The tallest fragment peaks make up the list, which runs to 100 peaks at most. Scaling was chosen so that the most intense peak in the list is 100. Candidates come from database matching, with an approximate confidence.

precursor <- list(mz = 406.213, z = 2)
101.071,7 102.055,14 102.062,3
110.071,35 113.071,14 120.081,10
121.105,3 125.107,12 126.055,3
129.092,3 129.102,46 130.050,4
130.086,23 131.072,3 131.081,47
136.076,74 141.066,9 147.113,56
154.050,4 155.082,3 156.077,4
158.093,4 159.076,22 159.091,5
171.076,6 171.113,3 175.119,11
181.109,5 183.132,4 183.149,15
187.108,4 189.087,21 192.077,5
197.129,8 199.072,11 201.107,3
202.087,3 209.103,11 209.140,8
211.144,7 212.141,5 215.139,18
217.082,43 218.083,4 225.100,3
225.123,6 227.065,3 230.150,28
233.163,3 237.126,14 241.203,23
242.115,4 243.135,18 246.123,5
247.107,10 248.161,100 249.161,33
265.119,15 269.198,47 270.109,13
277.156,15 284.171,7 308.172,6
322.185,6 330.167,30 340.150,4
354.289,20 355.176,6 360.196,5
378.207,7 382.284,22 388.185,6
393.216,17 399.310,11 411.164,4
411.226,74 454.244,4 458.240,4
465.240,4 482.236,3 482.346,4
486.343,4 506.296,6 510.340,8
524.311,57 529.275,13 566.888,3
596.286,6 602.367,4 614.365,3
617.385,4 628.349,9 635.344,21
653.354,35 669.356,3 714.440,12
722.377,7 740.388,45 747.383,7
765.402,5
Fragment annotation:
y1 147.11
y2 248.16
y3 411.23
y4 524.31
y5 653.35
y6 740.39
b2 159.08
y1-18 129.10
y1-17 130.09
y2-18 230.15
y3-18 393.22
y4-18 506.30
y5-18 635.34
y6-18 722.38
b2-18 141.07
b3-18 270.11
a2 131.08
internal SE-28 189.09
internal SE-18 199.07
internal EL-28 215.14
internal SE 217.08
internal EL-18 225.12
internal YT-28 237.13
internal EL 243.14
internal YT-18 247.11
internal LY-28 249.16
internal YT 265.12
internal LY 277.16
internal SEL 330.17
internal LYT-18 360.20
internal LYT 378.21
imm. E 102.06
imm. Y 136.08
internal SE iso1 218.08
Best hit: ASELYTK (prob. 0.99)
Elemental formula: C36H58N8O13
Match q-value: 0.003
Cleavage: one end was not made by the enzyme
Residues the ladder does not order: none

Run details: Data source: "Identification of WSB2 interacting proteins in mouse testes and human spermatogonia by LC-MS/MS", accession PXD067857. The study's record names Homo sapiens and Mus musculus. The digesting enzyme was trypsin. The experiment used Orbitrap Fusion Lumos as its mass spectrometer. Peaks come from MaxQuant's processed lists, in which most multiply charged fragments are given as 1+.